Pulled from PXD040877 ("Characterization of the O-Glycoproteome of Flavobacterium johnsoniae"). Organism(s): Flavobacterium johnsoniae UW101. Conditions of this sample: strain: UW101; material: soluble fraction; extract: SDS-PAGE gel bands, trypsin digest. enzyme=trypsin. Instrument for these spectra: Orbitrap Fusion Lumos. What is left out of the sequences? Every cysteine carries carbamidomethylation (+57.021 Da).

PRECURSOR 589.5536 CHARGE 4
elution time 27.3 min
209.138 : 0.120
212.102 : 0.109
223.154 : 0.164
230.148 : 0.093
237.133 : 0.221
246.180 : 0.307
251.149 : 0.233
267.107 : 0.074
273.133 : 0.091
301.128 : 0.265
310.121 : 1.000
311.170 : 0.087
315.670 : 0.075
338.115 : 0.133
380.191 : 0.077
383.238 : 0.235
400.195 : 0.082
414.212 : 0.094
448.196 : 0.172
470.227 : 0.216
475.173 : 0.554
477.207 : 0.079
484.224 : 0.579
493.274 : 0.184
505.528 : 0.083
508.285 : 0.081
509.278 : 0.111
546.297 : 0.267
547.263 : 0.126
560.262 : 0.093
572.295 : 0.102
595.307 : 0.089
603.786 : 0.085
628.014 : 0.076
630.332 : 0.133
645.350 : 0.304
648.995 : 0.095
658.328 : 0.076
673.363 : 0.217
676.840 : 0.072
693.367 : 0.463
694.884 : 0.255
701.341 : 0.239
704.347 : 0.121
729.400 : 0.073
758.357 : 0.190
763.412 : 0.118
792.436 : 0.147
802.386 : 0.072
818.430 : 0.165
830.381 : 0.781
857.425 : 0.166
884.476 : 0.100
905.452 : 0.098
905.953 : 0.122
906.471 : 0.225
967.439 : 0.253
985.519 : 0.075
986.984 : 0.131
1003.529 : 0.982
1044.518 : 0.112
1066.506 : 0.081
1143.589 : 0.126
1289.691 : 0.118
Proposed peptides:
- (+43.01)-MYHLLEHVGTKPNVFYHVK - strong, 85%
PTMs: carbamylation on the N-terminus
Monoisotopic mass: 2354.1994 Da
Precursor error: -6.0 ppm
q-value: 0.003
Protein: 4Fe-4S ferredoxin, iron-sulfur binding domain protein (Fjoh_1635, A5FJF2)
Position in protein: 997-1015
Neutral mass: 2354.185 Da
Order not shown by the fragments: M1-Y2, G9-K11, V18-K19
Explained peaks: internal HV-CO (209.138) | internal PN (212.102) | internal HL-CO (223.154) | internal TK (230.148) | internal HV (237.133) | y2 (246.180) | internal HL (251.149) | internal EH (267.107) | internal YH-CO (273.133) | internal YH (301.128) | a2 (310.121) | internal PNV (311.170) | b2 (338.115) | internal LEH (380.191) | y3 (383.238) | internal YHV (400.195) | internal YHL (414.212) | internal FYH (448.196) | b3 (475.173) | b7 2+ (484.224) | internal HLLE (493.274) | y13 3+ (509.278) | y4 (546.297) | internal VFYH (547.263) | b10-H2O 2+ (603.786) | y11 2+ (645.350) | b16 3+ (658.328) | y17 3+ (673.363) | b11 2+ (676.840) | y5 (693.367) | y12 2+ (694.884) | b5 (701.341) | internal PNVFYH (758.357) | y13 2+ (763.412) | y6 (792.436) | a6 (802.386) | b6 (830.381) | y15 2+ (884.476) | b15 2+ (905.452) | b15 2+ isotope (905.953) | y7 (906.471) | b7 (967.439) | b16 2+ (986.984) | y8 (1003.529) | b8 (1066.506) | y11 (1289.691)